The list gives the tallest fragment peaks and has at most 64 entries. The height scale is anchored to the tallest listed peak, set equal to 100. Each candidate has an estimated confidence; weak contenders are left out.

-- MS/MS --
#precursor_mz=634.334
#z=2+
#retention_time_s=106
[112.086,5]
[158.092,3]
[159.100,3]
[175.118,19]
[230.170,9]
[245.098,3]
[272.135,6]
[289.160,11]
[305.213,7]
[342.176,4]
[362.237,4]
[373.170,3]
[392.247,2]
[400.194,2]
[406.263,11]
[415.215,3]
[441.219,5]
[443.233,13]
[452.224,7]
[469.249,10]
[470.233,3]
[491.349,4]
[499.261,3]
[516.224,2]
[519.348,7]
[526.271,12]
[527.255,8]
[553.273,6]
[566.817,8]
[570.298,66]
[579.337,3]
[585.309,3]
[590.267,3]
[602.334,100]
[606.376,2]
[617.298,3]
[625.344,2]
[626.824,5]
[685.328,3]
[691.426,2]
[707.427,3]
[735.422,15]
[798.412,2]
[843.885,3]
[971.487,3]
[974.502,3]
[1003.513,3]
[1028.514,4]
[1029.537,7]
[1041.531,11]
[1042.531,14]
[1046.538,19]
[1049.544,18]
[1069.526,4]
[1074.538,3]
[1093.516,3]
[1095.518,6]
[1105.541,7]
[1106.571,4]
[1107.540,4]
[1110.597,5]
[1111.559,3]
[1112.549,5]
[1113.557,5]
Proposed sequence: [TMTpro]-TLDTPM[Oxidation]NR
Posterior probability: 0.70
Other possibilities: [TMTpro]-TLDTP[Oxidation]MNR - 0.30
The fragments leave the site open.
Protein's organism: Homo sapiens
Fragment assignments for the leading candidate:
175.12: y1+
289.16: y2+
406.26: b1+
519.35: b2+
735.42: b4+
158.09: y1-NH3+
272.14: y2-NH3+
469.25: y4-CH4SO+
516.22: y4-NH3+
570.30: y5-CH4SO+
685.33: y6-CH4SO+
798.41: y7-CH4SO+
491.35: a2+
606.38: a3+
707.43: a4+
602.33: precursor-CH4SO++
112.09: imm. R-NH3
305.21: cleaved tag

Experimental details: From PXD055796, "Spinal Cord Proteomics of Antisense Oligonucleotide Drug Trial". The biological source of the sample is Homo sapiens. Recorded for this sample: run type: fraction series; material: spinal cord tissue; extract: high-pH reversed-phase peptide fraction; fraction: 57. Digested with trypsin. Measured on Orbitrap Astral (HCD).